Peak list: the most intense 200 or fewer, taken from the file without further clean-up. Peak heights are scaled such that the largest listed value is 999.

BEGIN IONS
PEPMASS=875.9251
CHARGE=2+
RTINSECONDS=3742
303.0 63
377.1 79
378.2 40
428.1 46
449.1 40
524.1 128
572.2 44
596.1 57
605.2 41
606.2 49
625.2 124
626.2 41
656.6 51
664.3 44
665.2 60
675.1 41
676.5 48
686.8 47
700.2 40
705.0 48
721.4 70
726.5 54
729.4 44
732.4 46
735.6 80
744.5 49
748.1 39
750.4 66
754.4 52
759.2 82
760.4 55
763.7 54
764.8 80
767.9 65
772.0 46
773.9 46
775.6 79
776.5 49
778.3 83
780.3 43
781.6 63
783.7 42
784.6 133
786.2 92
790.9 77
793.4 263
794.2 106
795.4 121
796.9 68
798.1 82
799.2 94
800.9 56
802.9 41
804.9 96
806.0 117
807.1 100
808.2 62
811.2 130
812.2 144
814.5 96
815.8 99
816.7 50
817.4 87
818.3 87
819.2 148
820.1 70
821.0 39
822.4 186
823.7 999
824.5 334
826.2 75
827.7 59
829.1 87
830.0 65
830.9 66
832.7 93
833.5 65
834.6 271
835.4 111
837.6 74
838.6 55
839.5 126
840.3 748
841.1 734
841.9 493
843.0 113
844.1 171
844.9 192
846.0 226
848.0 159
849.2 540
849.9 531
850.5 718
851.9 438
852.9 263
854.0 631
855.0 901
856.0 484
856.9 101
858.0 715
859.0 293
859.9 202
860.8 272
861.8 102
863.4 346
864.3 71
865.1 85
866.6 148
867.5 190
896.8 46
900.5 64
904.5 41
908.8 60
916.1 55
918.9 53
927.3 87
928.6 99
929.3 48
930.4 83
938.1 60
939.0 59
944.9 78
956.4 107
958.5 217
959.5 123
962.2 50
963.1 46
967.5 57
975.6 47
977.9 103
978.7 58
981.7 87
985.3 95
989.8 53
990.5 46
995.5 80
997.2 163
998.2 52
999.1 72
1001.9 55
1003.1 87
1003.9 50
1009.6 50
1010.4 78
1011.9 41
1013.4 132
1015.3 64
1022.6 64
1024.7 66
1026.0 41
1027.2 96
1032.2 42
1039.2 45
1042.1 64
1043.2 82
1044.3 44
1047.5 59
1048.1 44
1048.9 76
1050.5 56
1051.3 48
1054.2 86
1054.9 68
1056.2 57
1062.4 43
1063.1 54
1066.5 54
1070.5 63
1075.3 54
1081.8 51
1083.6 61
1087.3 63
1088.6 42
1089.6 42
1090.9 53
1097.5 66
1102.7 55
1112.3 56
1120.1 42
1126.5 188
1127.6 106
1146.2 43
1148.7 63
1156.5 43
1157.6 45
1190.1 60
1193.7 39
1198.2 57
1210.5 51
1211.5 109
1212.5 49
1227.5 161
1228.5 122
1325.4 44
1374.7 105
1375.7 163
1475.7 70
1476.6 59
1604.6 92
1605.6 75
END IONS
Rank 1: YRWTE(+57.02)YGLTFTEK 0.30 or something else 0.70
Peaks accounted for: 377.1 (y(3)), 524.1 (y(4)), 625.2 (y(5)), 795.4 (y(7)), 958.5 (y(8)), 793.4 (b(5)), 956.4 (b(6)), 1013.4 (b(7)), 1126.5 (b(8)), 1227.5 (b(9)), 1374.7 (b(10)), 1475.7 (b(11)), 1604.6 (b(12)), 995.5 (b(7)-H2O), 1210.5 (b(9)-NH3), 626.2 (y(5) 13C), 959.5 (y(8) 13C), 1127.6 (b(8) 13C), 1228.5 (b(9) 13C), 1476.6 (b(11) 13C), 1605.6 (b(12) 13C)

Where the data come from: Proteins were cut into peptides with trypsin. Ion dissociation was performed by CID. Fragment tolerance: 0.5 m/z.